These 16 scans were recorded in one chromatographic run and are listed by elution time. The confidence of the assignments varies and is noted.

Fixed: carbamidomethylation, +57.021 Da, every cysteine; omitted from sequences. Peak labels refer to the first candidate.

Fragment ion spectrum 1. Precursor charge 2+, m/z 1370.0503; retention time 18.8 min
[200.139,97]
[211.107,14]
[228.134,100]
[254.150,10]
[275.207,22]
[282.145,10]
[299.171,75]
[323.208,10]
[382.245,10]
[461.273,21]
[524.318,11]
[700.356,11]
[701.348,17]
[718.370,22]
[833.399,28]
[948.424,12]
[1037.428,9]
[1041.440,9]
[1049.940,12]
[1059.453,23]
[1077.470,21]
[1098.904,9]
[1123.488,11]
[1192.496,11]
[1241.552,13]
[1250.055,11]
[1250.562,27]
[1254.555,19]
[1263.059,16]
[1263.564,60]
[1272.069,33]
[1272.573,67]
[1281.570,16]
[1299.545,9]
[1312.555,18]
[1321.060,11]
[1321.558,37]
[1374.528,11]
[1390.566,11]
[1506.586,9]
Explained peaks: 275.21 is y2 +KK; 461.27 is y4 +GE; 718.37 is y6 +QE; 833.40 is y7 +D; 948.42 is y8 +D; 1077.47 is y9 +E; 1192.50 is y10 +D; 228.13 is b2 +NL; 299.17 is b3 +A; 524.32 is b5 +KP; 700.36 is y6-H2O; 701.35 is y6-NH3; 1059.45 is y9-H2O; 1390.57 is y12-H3PO4; 211.11 is b2-NH3; 282.15 is b3-NH3; 200.14 is a2; 1321.06 is prec-H3PO4^2; 254.15 is internal PGV; 382.25 is internal KPGV
Peptide call: NLAKPGVTSTS[+79.9663]DS[+79.9663]EDEDDQEGEKK
Assignment confidence: outside chance
Alternatives: NLAKPGVTS[+79.9663]TSDS[+79.9663]EDEDDQEGEKK (outside chance); NLAKPGVTST[+79.9663]SDS[+79.9663]EDEDDQEGEKK (outside chance); NLAKPGVT[+79.9663]STSDS[+79.9663]EDEDDQEGEKK (outside chance)

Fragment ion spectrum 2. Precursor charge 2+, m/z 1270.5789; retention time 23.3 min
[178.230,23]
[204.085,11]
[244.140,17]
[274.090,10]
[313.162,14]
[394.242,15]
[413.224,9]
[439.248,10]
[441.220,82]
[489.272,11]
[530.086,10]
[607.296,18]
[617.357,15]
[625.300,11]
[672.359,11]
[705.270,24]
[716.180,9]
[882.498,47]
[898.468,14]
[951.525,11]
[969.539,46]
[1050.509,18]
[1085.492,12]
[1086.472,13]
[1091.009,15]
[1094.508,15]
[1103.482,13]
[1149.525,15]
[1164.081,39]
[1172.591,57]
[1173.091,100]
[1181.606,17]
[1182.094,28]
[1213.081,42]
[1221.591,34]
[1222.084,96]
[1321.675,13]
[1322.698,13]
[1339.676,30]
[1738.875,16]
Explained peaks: 489.27 is y4; 617.36 is y5 +K; 882.50 is y8 +PPA; 969.54 is y9 +S; 1339.68 is y13; 244.14 is b2 +RS; 951.53 is y9-H2O; 1321.68 is y13-H2O; 313.16 is b3-H3PO4; 441.22 is b4-H3PO4; 625.30 is b6-H3PO4; 705.27 is b6-H2O; 1103.48 is b10-H3PO4; 1221.59 is prec-H3PO4^2; 394.24 is internal PPAK; 1222.08 is prec-H3PO4^2 isotope
Peptide call: RSS[+79.9663]QPSPTT[+79.9663]VPASDSPPAKQDVK
Assignment confidence: outside chance
Alternatives: RSS[+79.9663]QPS[+79.9663]PTTVPASDSPPAKQDVK (outside chance); RSS[+79.9663]QPSPT[+79.9663]TVPASDSPPAKQDVK (outside chance)

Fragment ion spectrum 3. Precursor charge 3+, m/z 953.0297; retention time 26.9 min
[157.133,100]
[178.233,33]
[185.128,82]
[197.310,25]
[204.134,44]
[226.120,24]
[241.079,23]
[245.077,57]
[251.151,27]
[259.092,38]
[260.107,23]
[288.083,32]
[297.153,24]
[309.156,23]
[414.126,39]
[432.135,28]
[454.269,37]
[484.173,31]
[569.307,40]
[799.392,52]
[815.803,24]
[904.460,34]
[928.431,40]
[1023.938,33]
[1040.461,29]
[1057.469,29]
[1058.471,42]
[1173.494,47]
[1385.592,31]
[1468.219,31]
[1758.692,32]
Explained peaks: 204.13 is y2 +GK; 454.27 is y4 +HL; 569.31 is y5 +D; 799.39 is y7 +TE; 928.43 is y8 +E; 1057.47 is y9 +E; 185.13 is b2 +LA; 1040.46 is y9-NH3; 157.13 is a2; 288.08 is internal DGD
Peptide call: LASGDGDEEQDEET[+79.9663]EDEETEDHLGK
Assignment confidence: uncertain
Alternatives: LAS[+79.9663]GDGDEEQDEETEDEETEDHLGK (uncertain)

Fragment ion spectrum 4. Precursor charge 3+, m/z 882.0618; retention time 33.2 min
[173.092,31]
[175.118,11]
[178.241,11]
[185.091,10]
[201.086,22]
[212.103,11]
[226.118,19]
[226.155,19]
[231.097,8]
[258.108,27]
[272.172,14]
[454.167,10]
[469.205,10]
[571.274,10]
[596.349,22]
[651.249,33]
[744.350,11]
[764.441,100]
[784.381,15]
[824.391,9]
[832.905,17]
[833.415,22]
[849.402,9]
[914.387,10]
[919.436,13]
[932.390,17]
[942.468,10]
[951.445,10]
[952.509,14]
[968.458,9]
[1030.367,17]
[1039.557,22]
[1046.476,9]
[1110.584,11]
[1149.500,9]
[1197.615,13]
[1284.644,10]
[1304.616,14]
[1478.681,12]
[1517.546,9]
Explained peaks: 175.12 is y1 +R; 272.17 is y2 +P; 596.35 is y5 +PNL; 764.44 is y7 +PA; 952.51 is y9 +ST; 1039.56 is y10 +S; 1110.58 is y11 +A; 1197.62 is y12 +S; 1284.64 is y13 +S; 454.17 is b4; 651.25 is b6-H3PO4; 1030.37 is b9-H2O; 1517.55 is b14-NH3; 849.40 is prec-H3PO4^3; 185.09 is internal PS; 212.10 is internal PN; 226.12 is internal QP
Peptide call: NHDSS[+79.9663]QPTTPSQSSASSTPAPNLPR
Assignment confidence: favoured
Alternatives: NHDSSQPTT[+79.9663]PSQSSASSTPAPNLPR (outside chance)

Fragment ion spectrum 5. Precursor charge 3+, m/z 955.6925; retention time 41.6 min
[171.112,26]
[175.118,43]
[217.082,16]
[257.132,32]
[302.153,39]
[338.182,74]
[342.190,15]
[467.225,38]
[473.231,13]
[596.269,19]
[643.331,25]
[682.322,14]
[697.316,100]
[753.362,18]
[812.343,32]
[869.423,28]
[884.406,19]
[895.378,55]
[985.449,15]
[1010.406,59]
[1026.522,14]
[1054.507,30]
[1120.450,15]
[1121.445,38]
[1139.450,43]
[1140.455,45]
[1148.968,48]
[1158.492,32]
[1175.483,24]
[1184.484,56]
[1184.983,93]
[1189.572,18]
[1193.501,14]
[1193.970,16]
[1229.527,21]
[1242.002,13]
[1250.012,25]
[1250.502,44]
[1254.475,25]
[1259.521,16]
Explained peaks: 175.12 is y1 +R; 338.18 is y2 +Y; 467.23 is y3 +E; 596.27 is y4 +E; 697.32 is y5 +T; 812.34 is y6 +D; 171.11 is b2 +GL; 302.15 is b3 +M; 643.33 is b7; 869.42 is b9 +PE; 1054.51 is b11 +GQ; 895.38 is y7-H3PO4; 1010.41 is y8-H3PO4; 1139.45 is y9-H3PO4; 1254.48 is y10-H3PO4; 217.08 is internal DT; 342.19 is internal AGGR; 1140.46 is y9-H3PO4 isotope
Peptide call: GLMAGGRPEGQYS[+79.9663]EDEDT[+79.9663]DTEEYR
Assignment confidence: favoured
Alternatives: GLMAGGRPEGQY[+79.9663]SEDEDT[+79.9663]DTEEYR (outside chance)

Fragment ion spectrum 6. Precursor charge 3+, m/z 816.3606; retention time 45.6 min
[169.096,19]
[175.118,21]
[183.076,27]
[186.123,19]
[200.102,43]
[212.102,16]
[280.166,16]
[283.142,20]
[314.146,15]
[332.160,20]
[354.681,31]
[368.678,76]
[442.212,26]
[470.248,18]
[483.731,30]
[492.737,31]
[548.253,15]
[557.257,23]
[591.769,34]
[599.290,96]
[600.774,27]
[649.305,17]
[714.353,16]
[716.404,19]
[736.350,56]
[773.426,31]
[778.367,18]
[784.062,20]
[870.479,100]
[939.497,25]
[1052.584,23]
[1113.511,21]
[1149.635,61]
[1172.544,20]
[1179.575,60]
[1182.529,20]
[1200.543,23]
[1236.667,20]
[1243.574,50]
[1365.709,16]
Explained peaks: 175.12 is y1 +R; 649.31 is y7; 200.10 is b2 +AQ; 314.15 is b3 +N; 714.35 is y8-CH4SO; 1243.57 is y13-H3PO4; 183.08 is b2-NH3
Peptide call: AQNPAYFEGKPAS[+79.9663]LDEGAM[+15.9949]AGAR
Assignment confidence: uncertain
Alternatives: nothing close

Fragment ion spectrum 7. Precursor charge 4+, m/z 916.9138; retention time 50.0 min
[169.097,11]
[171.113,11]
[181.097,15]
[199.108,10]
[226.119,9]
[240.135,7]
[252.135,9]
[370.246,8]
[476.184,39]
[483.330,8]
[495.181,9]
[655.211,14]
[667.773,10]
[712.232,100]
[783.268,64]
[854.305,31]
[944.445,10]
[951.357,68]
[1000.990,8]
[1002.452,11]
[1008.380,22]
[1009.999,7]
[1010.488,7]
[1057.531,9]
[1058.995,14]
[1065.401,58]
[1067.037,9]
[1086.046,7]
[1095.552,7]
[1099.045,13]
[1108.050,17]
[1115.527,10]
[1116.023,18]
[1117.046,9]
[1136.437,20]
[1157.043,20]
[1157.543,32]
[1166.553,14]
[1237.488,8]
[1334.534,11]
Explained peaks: 495.18 is y3 +CCR; 655.21 is y4 +C; 712.23 is y5 +G; 783.27 is y6 +A; 854.31 is y7 +A; 951.36 is y8 +P; 476.18 is y8^2; 1008.38 is y9 +G; 1065.40 is y10 +G; 1136.44 is y11 +A; 1237.49 is y12 +T; 1334.53 is y13 +P; 667.77 is y13^2; 370.25 is b3 +KLQ; 483.33 is b4 +L; 1002.45 is b19^2; 1059.00 is b20^2 +L; 1115.53 is b21^2 +L; 1010.00 is b20-H3PO4^2; 1157.04 is b22-H2O^2; 1157.54 is b22-NH3^2; 169.10 is internal PA; 171.11 is internal LG; 181.10 is internal TP-H2O; 199.11 is internal TP; 226.12 is internal GPA; 240.14 is internal PAA; 1116.02 is b21^2 isotope
Peptide call: KLQLGTS[+79.9663]QEGQGQTGSHGELLTPTAGGPAAGCCCR
Assignment confidence: outside chance
Alternatives: KLQLGTSQEGQGQTGS[+79.9663]HGELLTPTAGGPAAGCCCR (outside chance); KLQLGT[+79.9663]SQEGQGQTGSHGELLTPTAGGPAAGCCCR (outside chance); KLQLGTSQEGQGQT[+79.9663]GSHGELLTPTAGGPAAGCCCR (outside chance)

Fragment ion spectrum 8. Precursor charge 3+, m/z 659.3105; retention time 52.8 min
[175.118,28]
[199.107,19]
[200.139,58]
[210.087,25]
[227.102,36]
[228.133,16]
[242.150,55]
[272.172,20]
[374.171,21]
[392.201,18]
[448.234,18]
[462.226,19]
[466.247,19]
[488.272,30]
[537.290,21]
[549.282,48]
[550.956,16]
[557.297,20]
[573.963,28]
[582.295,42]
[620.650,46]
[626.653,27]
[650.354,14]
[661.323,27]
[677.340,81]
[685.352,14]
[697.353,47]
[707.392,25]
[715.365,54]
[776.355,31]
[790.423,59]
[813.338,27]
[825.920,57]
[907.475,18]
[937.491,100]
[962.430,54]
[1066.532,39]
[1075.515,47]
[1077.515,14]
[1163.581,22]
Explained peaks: 175.12 is y1 +R; 448.23 is y3 +LC; 549.28 is y4 +T; 677.34 is y5 +Q; 790.42 is y6 +L; 937.49 is y7 +F; 1066.53 is y8 +E; 1163.58 is y9 +P; 582.30 is y9^2; 825.92 is y13^2; 550.96 is y13^3; 813.34 is b7; 715.37 is b7-H3PO4; 626.65 is prec-H3PO4^3; 199.11 is internal PE-CO; 227.10 is internal PE; 374.17 is internal PEF; 488.27 is internal PRPH
Peptide call: ASS[+79.9663]PRPHPEFLQTLCR
Assignment confidence: favoured
Alternatives: AS[+79.9663]SPRPHPEFLQTLCR (outside chance)
Probable second peptide in the scan: LQIWDTAGQER [z=2] - 242.15 is b2; 661.32 is y6; 776.36 is y7; 962.43 is y8; 1075.52 is y9

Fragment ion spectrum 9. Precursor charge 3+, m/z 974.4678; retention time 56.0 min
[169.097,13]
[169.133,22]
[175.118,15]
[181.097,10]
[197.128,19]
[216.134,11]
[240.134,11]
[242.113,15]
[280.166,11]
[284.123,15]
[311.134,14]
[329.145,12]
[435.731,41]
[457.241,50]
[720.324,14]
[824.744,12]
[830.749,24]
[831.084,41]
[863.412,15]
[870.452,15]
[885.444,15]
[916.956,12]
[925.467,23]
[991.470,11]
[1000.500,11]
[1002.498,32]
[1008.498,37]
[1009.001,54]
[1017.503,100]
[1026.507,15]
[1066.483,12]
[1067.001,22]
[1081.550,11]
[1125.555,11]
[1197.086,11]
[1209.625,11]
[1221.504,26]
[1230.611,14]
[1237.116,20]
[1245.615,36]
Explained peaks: 175.12 is y1 +R; 870.45 is y7; 435.73 is y7^2; 1066.48 is y18^2; 863.41 is y23^3; 1026.51 is y9-H3PO4; 925.47 is y16-H3PO4^2; 1017.50 is y18-H3PO4^2; 1081.55 is y19-H3PO4^2; 1197.09 is y22-H3PO4^2; 1245.62 is y23-H3PO4^2; 242.11 is internal PGS; 329.15 is internal PGSS; 457.24 is internal PGSSK
Peptide call: GLYPGSSKPSPIYISSYSS[+79.9663]PAREQNR
Assignment confidence: probable
Alternatives: nothing close

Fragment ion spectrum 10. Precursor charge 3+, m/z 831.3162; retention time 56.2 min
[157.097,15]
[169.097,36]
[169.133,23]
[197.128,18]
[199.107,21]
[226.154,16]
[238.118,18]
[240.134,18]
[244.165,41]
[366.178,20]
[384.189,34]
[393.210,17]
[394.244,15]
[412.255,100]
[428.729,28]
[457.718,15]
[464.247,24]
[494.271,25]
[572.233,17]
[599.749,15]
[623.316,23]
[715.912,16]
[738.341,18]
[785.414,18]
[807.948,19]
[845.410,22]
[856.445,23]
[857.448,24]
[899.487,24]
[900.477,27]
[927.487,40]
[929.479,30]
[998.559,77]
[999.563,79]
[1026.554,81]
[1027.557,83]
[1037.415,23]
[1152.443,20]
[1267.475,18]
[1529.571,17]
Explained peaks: 494.27 is y4; 623.32 is y5 +E; 738.34 is y6 +D; 1037.42 is y9-H3PO4; 1152.44 is y10-H3PO4; 1267.48 is y11-H3PO4; 1529.57 is y13-H3PO4; 572.23 is b6-H2O
Peptide call: QSTSADFKDFDDDS[+79.9663]DDEATFR
Assignment confidence: probable
Alternatives: nothing close

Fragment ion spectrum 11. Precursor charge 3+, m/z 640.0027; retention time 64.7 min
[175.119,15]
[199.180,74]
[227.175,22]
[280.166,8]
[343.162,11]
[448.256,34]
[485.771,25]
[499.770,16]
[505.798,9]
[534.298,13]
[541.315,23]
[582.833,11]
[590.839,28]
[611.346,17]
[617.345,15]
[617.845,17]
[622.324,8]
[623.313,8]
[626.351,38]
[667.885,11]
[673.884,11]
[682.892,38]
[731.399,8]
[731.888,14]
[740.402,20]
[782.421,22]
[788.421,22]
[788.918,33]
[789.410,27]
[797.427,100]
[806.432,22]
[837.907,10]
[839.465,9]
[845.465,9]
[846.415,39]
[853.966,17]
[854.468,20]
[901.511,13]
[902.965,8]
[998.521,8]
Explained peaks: 175.12 is y1 +R; 505.80 is y8^2; 541.32 is y9^2 +A; 731.89 is y12^2 +IST[+79.9663]; 846.42 is y14^2 +ND; 902.97 is y15^2 +L; 227.18 is b2 +LL; 582.83 is y10-H3PO4^2; 623.31 is y10-NH3^2; 626.35 is y11-H3PO4^2; 682.89 is y12-H3PO4^2; 740.40 is y13-H3PO4^2; 797.43 is y14-H3PO4^2; 837.91 is y14-NH3^2; 853.97 is y15-H3PO4^2; 199.18 is a2; 343.16 is internal LND; 854.47 is y15-H3PO4^2 isotope
Peptide call: LLNDIST[+79.9663]ALRNPNIQR
Assignment confidence: probable
Alternatives: LLNDIS[+79.9663]TALRNPNIQR (outside chance)

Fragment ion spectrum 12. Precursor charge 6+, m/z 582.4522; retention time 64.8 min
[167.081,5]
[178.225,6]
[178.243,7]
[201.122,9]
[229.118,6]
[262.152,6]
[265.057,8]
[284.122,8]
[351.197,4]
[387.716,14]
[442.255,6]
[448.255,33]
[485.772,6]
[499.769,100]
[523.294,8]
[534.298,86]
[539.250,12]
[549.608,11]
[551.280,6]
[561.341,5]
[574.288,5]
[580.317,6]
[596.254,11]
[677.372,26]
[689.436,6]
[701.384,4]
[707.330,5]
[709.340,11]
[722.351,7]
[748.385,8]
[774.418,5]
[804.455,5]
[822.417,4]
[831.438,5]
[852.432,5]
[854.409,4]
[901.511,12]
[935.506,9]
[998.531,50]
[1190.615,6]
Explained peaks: 523.29 is y5; 262.15 is y5^2; 580.32 is y6 +G; 677.37 is y7 +P; 774.42 is y8 +P; 387.72 is y8^2; 831.44 is y9 +G; 574.29 is y13^2; 748.39 is y17^2; 1190.62 is b12-H3PO4
Peptide call: EQVVT[+79.9663]PPAASDIPADSPAPAPPGPTGSAGPPGPPGPR
Assignment confidence: outside chance
Alternatives: EQVVTPPAASDIPADS[+79.9663]PAPAPPGPTGSAGPPGPPGPR (outside chance); EQVVTPPAAS[+79.9663]DIPADSPAPAPPGPTGSAGPPGPPGPR (outside chance)

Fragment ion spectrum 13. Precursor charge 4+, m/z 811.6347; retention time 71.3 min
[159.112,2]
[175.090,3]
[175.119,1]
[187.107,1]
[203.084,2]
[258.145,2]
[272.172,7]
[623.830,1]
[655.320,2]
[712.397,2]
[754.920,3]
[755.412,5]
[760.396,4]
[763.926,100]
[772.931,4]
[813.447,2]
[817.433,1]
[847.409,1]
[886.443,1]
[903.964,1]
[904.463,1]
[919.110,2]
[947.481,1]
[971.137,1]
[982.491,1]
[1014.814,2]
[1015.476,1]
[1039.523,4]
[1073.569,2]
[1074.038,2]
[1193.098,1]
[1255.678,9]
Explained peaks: 175.12 is y1 +R; 623.83 is y13^2; 760.40 is y16^2 +SSV; 903.96 is y19^2 +SSI; 947.48 is y20^2 +S; 1039.52 is y22^2 +PS; 203.08 is b2 +MA; 982.49 is y21-NH3^2; 1074.04 is y23-H3PO4^2; 1193.10 is y25-H3PO4^2; 175.09 is a2; 904.46 is y19^2 isotope
Peptide call: MAMGVSALTHS[+79.9663]PSSSSISSVSSVASSVGGRPSR
Assignment confidence: favoured
Alternatives: nothing close

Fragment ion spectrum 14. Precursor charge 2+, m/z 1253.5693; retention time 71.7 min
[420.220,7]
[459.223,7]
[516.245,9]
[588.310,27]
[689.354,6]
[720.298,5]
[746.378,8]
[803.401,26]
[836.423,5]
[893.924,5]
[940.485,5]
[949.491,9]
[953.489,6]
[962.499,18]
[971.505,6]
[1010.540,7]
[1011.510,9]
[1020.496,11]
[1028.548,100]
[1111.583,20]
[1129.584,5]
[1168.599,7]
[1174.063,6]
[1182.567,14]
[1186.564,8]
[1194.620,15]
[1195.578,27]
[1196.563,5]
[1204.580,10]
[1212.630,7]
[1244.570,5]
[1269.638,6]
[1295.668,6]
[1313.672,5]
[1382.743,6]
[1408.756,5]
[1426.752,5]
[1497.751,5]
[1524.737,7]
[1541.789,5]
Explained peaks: 420.22 is y4; 588.31 is y6 +PA; 689.35 is y7 +T; 746.38 is y8 +G; 803.40 is y9 +G; 1028.55 is y11 +PK; 1524.74 is y15; 893.92 is y17^2 +FD; 1020.50 is y20^2 +GPV; 720.30 is b7; 1010.54 is y11-H2O; 1011.51 is y11-NH3; 1111.58 is y12-H3PO4; 1212.63 is y13-H3PO4; 1313.67 is y14-H3PO4; 1426.75 is y15-H3PO4; 1541.79 is y16-H3PO4; 971.51 is y20-H3PO4^2; 1204.58 is prec-H3PO4^2; 1244.57 is prec-H2O^2; 459.22 is internal PVFD
Peptide call: GMYDGPVFDLTTT[+79.9663]PKGGTPAGSTR
Assignment confidence: favoured
Alternatives: GMYDGPVFDLTT[+79.9663]TPKGGTPAGSTR (outside chance); GMYDGPVFDLT[+79.9663]TTPKGGTPAGSTR (outside chance)

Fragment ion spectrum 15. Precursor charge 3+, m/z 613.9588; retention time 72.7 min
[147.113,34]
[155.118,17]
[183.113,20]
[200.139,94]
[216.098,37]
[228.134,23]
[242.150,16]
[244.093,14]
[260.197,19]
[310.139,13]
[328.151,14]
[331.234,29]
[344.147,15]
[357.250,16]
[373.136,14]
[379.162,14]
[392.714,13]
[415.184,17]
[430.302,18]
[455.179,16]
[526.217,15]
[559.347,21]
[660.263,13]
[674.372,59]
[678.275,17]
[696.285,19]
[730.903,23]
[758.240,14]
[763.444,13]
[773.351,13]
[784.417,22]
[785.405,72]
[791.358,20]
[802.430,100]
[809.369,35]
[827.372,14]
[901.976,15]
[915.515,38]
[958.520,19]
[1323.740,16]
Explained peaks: 147.11 is y1 +K; 260.20 is y2 +L; 331.23 is y3 +A; 430.30 is y4 +V; 559.35 is y5 +E; 674.37 is y6 +D; 802.43 is y7 +Q; 915.52 is y8 +I; 784.42 is y7-H2O; 785.41 is y7-NH3; 392.71 is y7-H2O^2; 526.22 is b5-H3PO4; 827.37 is b8-H3PO4; 216.10 is internal QD-CO; 242.15 is internal IQ; 244.09 is internal QD; 310.14 is internal PET-H2O; 328.15 is internal PET; 344.15 is internal DEV; 373.14 is internal QDE; 415.18 is internal PETS
Peptide call: ETS[+79.9663]PETSLIQDEVALK
Assignment confidence: favoured
Alternatives: ET[+79.9663]SPETSLIQDEVALK (outside chance); ETSPETS[+79.9663]LIQDEVALK (outside chance); ETSPET[+79.9663]SLIQDEVALK (outside chance)

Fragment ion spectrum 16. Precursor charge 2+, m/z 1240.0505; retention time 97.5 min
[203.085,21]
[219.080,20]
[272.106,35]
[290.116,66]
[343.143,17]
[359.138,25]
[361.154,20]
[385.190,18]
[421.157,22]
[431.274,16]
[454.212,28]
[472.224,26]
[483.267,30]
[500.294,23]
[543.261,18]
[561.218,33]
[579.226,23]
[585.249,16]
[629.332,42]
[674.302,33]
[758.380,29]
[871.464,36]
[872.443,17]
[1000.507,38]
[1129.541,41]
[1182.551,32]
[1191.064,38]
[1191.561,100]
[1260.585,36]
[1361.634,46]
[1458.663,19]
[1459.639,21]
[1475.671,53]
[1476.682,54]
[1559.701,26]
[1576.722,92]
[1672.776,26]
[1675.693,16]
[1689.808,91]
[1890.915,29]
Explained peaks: 431.27 is y3 +RQK; 203.09 is b2 +AM; 290.12 is b3 +S; 421.16 is b4 +M; 579.23 is b6 +AS; 500.29 is y4-H3PO4; 629.33 is y5-H3PO4; 758.38 is y6-H3PO4; 871.46 is y7-H3PO4; 1000.51 is y8-H3PO4; 1129.54 is y9-H3PO4; 1260.59 is y10-H3PO4; 1361.63 is y11-H3PO4; 1475.67 is y12-H3PO4; 1576.72 is y13-H3PO4; 1689.81 is y14-H3PO4; 272.11 is b3-H2O; 561.22 is b6-H2O; 674.30 is b7-H2O; 1191.06 is prec-H3PO4^2; 219.08 is internal MS; 1191.56 is prec-H3PO4^2 isotope; 1476.68 is y12-H3PO4 isotope
Peptide call: AMSMASILTNTMEELEES[+79.9663]RQK
Assignment confidence: secure
Alternatives: nothing close

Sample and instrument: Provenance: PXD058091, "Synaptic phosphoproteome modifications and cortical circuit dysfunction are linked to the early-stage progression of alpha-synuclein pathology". Origin (species): Mus musculus. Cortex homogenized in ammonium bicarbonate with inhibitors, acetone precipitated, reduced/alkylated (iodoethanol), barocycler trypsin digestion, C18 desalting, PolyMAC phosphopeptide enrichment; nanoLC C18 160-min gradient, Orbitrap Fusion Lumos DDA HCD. Conditions of this sample: strain: C57; material: sensorimotor cortex homogenate; treatment: alpha-synuclein preformed fibrils; time: 3 months post-injection; extract: phosphopeptide enrichment (PolyMAC). The proteins were cleaved with trypsin. MS instrument: Orbitrap Fusion Lumos | fragmentation: HCD.